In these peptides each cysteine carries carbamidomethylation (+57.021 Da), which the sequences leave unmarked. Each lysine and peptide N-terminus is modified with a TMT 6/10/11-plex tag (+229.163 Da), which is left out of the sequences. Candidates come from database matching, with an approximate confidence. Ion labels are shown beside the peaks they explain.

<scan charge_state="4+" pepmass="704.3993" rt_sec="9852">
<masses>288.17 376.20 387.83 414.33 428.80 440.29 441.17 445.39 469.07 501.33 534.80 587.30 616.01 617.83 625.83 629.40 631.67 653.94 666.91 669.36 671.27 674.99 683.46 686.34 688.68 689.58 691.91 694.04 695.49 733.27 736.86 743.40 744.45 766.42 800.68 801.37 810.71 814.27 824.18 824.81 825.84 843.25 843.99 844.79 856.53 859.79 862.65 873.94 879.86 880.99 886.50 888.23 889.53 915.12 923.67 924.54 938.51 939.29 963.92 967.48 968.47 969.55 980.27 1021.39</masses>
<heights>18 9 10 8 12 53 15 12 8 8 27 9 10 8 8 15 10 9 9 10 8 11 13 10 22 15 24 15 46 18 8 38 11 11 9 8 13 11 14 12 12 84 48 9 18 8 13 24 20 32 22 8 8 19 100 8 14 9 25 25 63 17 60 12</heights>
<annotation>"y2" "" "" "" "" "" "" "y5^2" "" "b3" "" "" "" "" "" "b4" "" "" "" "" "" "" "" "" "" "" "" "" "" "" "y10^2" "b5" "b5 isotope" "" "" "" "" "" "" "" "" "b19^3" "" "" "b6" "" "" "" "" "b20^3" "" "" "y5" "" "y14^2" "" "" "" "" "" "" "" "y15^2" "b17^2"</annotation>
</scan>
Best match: ASLQNLLSASQAQLRDDKELR, 0.99
Modifications: only the fixed ones; Precursor mass error: -3.0 ppm; Intensity explained: 34%; Source protein: Fumarylacetoacetase (Fah, P25093); Organism: Rattus norvegicus

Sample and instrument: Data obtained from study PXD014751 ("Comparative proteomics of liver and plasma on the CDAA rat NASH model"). Species sampled: Rattus norvegicus. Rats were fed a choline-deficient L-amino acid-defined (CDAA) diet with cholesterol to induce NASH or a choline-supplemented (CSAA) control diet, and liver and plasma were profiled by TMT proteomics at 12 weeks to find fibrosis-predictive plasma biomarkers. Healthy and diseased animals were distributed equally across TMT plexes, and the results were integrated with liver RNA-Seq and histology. Sample details: strain: Han Wistar (RjHan:WI); time: 12 weeks on diet; diet: CDAA and CSAA animals mixed in one TMT plex. Peptides were generated by digestion with trypsin. Run on Orbitrap Fusion Lumos, fragmented with CID. Fragment tolerance: 0.5 m/z.